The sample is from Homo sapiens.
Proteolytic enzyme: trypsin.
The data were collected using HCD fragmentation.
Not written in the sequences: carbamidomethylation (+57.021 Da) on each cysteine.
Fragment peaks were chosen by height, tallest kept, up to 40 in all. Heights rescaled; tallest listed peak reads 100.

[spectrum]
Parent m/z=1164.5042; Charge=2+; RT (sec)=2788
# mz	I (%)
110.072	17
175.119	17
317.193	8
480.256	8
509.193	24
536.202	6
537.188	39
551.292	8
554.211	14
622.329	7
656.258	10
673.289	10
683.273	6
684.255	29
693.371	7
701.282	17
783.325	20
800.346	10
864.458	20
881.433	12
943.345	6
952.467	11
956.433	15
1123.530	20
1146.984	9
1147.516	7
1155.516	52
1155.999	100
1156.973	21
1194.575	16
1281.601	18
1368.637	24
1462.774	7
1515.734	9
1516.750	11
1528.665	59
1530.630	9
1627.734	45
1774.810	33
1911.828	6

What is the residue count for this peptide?
It has 23 residues.

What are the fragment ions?
175.12  y1
317.19  y3
480.26  y4
551.29  y5
622.33  y6
693.37  y7
881.43  y9
952.47  y10
1123.53  y12
1194.58  y13
1281.60  y14
1368.64  y15
1528.67  y16
1627.73  y17
1774.81  y18
956.43  y19²⁺
554.21  b5
701.28  b6
800.35  b7
536.20  b5-H2O
537.19  b5-NH3
683.27  b6-H2O
684.26  b6-NH3
783.33  b7-NH3
943.35  b8-NH3
673.29  a6
1155.52  precursor-H2O²⁺
1156.00  precursor-NH3²⁺
110.07  imm(H)

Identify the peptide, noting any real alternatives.
1. QGCAHFVCSSAGNAGMAAAYAAR, probability 0.99

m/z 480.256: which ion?
That peak, m/z 480.256, is y4: the last 4 residues (YAAR), charge 1+.